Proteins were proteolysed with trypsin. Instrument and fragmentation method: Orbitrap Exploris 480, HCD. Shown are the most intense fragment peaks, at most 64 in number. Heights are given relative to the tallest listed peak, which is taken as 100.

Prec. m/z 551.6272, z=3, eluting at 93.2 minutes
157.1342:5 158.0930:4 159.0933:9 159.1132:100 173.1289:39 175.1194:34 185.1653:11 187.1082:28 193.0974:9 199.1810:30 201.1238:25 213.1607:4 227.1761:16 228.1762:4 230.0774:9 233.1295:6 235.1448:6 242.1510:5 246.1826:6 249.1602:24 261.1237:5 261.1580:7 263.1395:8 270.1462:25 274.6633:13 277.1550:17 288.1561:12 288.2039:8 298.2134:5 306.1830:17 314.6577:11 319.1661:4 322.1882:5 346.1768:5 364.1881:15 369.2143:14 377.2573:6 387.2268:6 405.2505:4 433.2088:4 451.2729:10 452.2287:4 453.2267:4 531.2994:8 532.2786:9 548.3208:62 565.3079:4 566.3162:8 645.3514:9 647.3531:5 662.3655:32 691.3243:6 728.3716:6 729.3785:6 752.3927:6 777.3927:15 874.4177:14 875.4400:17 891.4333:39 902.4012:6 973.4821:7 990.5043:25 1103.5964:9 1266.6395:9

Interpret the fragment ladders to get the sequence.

The precursor sits at m/z 551.6272 with charge 3+, so the neutral mass is 1651.860 Da.

y series from the C-terminal end, starting value H2O + H+ (19.018):
y1 175.1194: +156.1016 = R
y2 288.2039: +113.0845 = L/I
y3 451.2729: +163.0690 = Y
y4 548.3208: +97.0479 = P
y5 662.3655: +114.0447 = N
y6 777.3927: +115.0272 = D
y7 891.4333: +114.0406 = N
y8 990.5043: +99.0710 = V
y9 1103.5964: +113.0921 = L/I
From: last y ion; to: whole peptide (MH+); difference: 549.27 = an unresolved gap

Reading from the N-terminal end, the b series starts at a proton (1.007):
b2 187.1082: +186.1009 = a gap consistent with S + V
b3 288.1561: +101.0479 = T
b4 387.2268: +99.0707 = V

Between the cleavages of b 387.2268 and y 1103.5964, by the precursor mass: 163.05 = Y

What the steps support is <gap 186.1009>TVYLVNDNPYLR; they leave the rest open. Read L as L or I.

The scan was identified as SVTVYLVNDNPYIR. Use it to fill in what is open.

SV weighs 186.100, for the gap of 186.1009.
Calculated mass 1651.857 Da; observed 1651.860 Da.

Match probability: 99%
Fragment assignments:
159.1132: a2
548.3208: y4
173.1289: int. VT-CO
891.4333: y7
175.1194: y1
662.3655: y5
187.1082: b2
270.1462: b3-H2O
201.1238: int. VT
990.5043: y8
249.1602: int. YL-CO
277.1550: int. YL
777.3927: y6
364.1881: int. TVY
369.2143: b4-H2O
874.4177: y7-NH3
274.6633: y4^2
288.1561: b3
185.1653: int. LV-CO
451.2729: y3
1266.6395: y10
532.2786: b5-H2O
230.0774: int. ND
1103.5964: y9
288.2039: y2
531.2994: y4-NH3
263.1395: int. VY
235.1448: int. VY-CO
387.2268: b4
233.1295: int. PY-CO
261.1237: int. PY
346.1768: int. TVY-H2O
158.0930: y1-NH3
213.1607: int. LV